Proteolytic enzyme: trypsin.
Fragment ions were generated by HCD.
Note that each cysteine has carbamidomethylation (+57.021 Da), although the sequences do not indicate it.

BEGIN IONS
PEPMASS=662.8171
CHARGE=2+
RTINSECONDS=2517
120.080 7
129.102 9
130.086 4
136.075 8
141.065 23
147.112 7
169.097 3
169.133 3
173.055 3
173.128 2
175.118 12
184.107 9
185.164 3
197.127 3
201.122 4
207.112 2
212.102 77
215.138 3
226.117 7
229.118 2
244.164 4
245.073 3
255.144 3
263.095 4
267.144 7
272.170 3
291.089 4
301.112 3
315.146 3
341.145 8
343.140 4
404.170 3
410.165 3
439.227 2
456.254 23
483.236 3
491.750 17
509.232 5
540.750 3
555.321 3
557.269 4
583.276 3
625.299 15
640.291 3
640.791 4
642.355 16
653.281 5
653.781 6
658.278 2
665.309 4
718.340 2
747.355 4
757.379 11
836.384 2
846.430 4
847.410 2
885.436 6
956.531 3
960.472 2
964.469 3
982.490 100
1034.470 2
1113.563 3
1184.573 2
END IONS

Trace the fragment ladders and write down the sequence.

Since the precursor at m/z 662.8171 has charge 2+, its neutral mass is 1323.620 Da.

The y ions, taken from the C-terminus, build up from water plus a proton (19.018):
y1 175.118: +156.100 = R
y2 272.170: +97.052 = P
y4 456.254: +184.084 = possibly P + S
y5 555.321: +99.067 = V
y6 642.355: +87.034 = S
y7 757.379: +115.024 = D
y8 885.436: +128.057 = Q
y9 982.490: +97.054 = P
y11 1184.573: +202.083 = possibly A + M, or T + T
What remains between the final y ion and the whole peptide (MH+)? 140.05 = P with the terminal +43.01

Starting from a proton (1.007), the b series reads from the N-terminus:
b1 141.065: +140.058 = P with the terminal +43.01
b2 212.102: +71.037 = A
b3 343.140: +131.038 = M

Partial sequence: (carb)-PAMPQDSV<184.084>PR.

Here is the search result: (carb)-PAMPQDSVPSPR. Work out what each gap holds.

Gap 184.084 -> PS (184.085)
The peptide's calculated mass is 1323.624 Da.

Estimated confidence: 0.99
Explained peaks:
- y9, 982.49
- b2, 212.10
- y4, 456.25
- b1, 141.07
- y9++, 491.75
- y6, 642.36
- y1, 175.12
- y7, 757.38
- a2, 184.11
- int. PQD, 341.15
- int. PQ, 226.12
- y8, 885.44
- y10++, 557.27
- b3, 343.14
- y5, 555.32
- y9-NH3++, 483.24
- int. VP, 197.13
- y2-NH3, 255.14
- a3, 315.15
- y2, 272.17
- int. VP-CO, 169.13
- y4-NH3, 439.23
- y11, 1184.57